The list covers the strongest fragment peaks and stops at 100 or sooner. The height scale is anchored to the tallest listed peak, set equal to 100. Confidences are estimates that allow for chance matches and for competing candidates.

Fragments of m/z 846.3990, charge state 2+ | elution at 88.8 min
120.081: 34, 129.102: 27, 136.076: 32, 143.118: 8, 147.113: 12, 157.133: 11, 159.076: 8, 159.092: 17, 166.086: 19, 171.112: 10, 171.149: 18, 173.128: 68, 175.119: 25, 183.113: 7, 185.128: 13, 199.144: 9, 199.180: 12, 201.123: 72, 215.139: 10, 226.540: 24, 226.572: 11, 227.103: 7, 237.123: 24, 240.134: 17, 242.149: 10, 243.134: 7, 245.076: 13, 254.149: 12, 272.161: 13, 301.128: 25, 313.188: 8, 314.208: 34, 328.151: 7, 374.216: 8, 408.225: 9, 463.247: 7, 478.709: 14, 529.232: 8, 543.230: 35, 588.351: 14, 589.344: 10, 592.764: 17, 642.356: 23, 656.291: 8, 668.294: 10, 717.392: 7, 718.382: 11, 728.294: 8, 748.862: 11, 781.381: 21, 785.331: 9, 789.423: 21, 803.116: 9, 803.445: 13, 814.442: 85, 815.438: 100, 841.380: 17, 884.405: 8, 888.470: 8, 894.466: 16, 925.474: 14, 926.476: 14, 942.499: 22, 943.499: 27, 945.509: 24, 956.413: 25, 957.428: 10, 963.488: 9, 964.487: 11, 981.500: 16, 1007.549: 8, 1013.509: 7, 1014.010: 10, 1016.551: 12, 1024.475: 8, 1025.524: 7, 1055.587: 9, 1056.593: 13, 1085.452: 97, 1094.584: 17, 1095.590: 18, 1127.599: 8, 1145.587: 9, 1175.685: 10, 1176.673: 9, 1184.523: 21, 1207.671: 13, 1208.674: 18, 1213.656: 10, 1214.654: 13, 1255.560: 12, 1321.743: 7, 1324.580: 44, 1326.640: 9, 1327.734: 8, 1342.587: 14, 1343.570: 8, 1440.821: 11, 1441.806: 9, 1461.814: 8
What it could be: {"YHPDTNLDEVASLAF": "high, 99%"}
Molecular formula: C76H110N18O26
Intensity explained: 28%
Bonds covered: 10 of 14
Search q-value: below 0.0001
Taxon: Fervidobacterium pennivorans
Measured neutral mass: 1690.783 Da
Specificity: one end was not made by the enzyme
Explained peaks: y1 = 166.086; y2 = 237.123; y9 = 964.487; b2 = 301.128; b6 = 728.294; b7 = 841.380; b8 = 956.413; b8(2+) = 478.709; b9 = 1085.452; b9(2+) = 543.230; b10 = 1184.523; b10(2+) = 592.764; b11 = 1255.560; b12 = 1342.587; y7-H2O = 718.382; b12-H2O = 1324.580; internal ASL-H2O = 254.149; internal ASL = 272.161; internal PDTNLD = 656.291; immonium F = 120.081; immonium Y = 136.076

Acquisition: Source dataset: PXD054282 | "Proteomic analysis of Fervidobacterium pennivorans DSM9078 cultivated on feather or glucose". Organism of origin: Fervidobacterium pennivorans DSM 9078. Experimental condition: strain: DSM 9078; genome: CP003260. The protease used was trypsin. Measurements were performed with Orbitrap Exploris 480 as the instrument.